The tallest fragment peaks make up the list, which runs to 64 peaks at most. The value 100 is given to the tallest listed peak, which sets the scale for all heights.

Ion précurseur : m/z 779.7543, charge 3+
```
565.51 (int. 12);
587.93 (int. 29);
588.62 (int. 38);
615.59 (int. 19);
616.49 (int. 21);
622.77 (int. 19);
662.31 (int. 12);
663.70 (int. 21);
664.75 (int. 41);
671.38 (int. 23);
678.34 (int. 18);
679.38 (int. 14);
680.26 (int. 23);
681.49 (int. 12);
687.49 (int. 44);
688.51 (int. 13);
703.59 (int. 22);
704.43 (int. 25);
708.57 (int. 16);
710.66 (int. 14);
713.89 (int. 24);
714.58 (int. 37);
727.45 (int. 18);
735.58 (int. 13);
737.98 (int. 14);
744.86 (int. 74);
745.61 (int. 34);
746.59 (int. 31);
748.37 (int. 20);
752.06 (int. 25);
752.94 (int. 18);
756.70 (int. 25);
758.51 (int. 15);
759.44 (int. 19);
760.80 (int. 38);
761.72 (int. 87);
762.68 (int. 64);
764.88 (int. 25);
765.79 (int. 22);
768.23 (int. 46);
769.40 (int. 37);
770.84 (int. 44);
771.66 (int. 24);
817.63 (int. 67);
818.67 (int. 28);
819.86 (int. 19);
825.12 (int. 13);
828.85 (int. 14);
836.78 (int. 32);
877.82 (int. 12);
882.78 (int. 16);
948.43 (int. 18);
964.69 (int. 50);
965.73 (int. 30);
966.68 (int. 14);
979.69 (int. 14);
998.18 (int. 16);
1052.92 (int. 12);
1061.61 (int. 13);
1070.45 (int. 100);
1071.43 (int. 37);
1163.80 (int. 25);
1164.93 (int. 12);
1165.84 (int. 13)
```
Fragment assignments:
587.93,y12²⁺
616.49,y6
680.26,y14²⁺
687.49,b13²⁺
703.59,y7
745.61,b7-H2O
760.80,y8 or b14²⁺
817.63,y9
818.67,y9 13C
836.78,y17²⁺
964.69,y10
965.73,y10 13C
979.69,b9
1070.45,y21²⁺
1163.80,b11
1164.93,b11 13C
Top hit: TPPELKPDTPSPIFGGSTGGLLR
ID confidence: very likely
Modified residues: none; Formula: C105H169N27O33; Theoretical neutral mass: 2336.2376 Da; Matched intensity: 33%; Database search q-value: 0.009; Precursor neutral mass: 2336.241 Da; Termini: one end was not made by the enzyme; Residues whose order the peaks leave open: T1-P2, P3-K6, P7-T9, P10-S11, P12-I13, T18-R23

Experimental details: The origin of the sample is Selaginella moellendorffii. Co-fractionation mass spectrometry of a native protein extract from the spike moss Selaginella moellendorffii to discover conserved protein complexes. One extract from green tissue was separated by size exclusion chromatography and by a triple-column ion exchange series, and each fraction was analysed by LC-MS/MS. Sample conditions: run type: fraction series; material: green tissue; extract: native protein extract, size exclusion chromatography; fraction: SEC fraction 03. Proteins were digested with trypsin. The instrument used was Orbitrap Fusion Lumos. Low-resolution MS/MS; allow 0.5 m/z on fragment masses.